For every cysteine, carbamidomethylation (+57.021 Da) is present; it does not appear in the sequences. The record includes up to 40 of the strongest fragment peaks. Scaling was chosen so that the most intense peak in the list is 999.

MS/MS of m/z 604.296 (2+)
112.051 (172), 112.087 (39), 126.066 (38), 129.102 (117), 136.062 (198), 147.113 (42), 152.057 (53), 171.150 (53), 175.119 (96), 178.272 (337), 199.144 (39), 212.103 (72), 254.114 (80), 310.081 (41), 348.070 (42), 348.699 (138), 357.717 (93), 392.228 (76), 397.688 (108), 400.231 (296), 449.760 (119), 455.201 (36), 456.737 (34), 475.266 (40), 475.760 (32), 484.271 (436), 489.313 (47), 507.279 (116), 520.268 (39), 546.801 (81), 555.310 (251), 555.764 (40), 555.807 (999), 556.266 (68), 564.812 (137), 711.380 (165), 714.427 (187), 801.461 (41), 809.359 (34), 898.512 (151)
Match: no reliable match

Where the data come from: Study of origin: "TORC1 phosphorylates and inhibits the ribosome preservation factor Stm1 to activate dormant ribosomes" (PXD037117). The study covers Saccharomyces cerevisiae and Homo sapiens. Experimental condition: extract: phosphopeptides (Fe(III)-IMAC enrichment). Instrument = Orbitrap Fusion Lumos.